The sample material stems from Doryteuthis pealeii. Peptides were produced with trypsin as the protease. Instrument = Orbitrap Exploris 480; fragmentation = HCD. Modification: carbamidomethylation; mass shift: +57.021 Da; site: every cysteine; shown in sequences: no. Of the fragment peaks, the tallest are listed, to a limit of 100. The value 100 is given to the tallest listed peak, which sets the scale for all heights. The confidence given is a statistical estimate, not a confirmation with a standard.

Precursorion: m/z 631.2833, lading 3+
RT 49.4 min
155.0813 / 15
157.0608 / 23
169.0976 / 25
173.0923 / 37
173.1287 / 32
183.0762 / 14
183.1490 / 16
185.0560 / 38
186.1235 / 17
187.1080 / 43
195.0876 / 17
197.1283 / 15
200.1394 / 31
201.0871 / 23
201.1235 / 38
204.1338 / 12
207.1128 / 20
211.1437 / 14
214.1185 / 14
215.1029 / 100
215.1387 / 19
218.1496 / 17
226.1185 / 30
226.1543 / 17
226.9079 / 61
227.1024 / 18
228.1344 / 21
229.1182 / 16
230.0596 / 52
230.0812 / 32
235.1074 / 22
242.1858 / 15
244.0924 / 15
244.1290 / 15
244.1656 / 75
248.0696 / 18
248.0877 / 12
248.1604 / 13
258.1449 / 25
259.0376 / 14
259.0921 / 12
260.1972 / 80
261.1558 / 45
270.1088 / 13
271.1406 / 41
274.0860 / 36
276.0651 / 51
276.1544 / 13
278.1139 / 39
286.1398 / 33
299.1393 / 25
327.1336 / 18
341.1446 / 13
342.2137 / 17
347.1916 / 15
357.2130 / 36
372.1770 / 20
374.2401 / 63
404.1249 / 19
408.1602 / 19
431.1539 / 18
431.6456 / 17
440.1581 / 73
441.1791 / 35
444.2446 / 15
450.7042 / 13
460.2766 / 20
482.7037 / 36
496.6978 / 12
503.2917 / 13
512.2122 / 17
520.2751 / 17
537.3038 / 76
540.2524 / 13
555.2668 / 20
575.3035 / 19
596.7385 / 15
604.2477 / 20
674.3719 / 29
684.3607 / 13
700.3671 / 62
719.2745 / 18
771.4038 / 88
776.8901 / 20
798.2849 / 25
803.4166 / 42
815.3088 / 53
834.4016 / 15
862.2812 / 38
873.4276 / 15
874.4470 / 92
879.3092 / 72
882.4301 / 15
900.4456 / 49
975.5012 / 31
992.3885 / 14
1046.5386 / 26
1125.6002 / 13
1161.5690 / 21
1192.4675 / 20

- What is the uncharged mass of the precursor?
  In daltons, 1890.828, from (m/z − 1.00728) × 3.

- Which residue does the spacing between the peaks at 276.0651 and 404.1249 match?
  The distance between the peaks is 128.0598, which fits the residue mass of glutamine (Q), 128.0586.

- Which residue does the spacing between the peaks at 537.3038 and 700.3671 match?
  The gap equals 163.0633 and corresponds to tyrosine (Y), which has a residue mass of 163.0633.

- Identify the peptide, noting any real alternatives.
    CDQM[Oxidation]RGDIEAYYNLK (confidence 99%)

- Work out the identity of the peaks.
  * 242.1858 = y2-H2O+
* 248.0696 = a2+
* 260.1972 = y2+
* 276.0651 = b2+
* 286.1398 = int(GDI)
* 357.2130 = y3-NH3+
* 374.2401 = y3+
* 404.1249 = b3+
* 431.1539 = b7-H2O++
* 431.6456 = b7-NH3++
* 440.1581 = b7++
* 441.1791 = int(YYN)
* 496.6978 = b8++
* 512.2122 = int(AYYN)
* 520.2751 = y4-NH3+
* 537.3038 = y4+
* 596.7385 = b10++
* 700.3671 = y5+
* 771.4038 = y6+
* 815.3088 = b7-CH4SO+
* 862.2812 = b7-NH3+
* 879.3092 = b7+
* 882.4301 = y7-H2O+
* 900.4456 = y7+
* 992.3885 = b8+
* 1192.4675 = b10+

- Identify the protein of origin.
  60 kDa neurofilament protein (Q01240), residues 318 to 332 (shared; other genes: 2).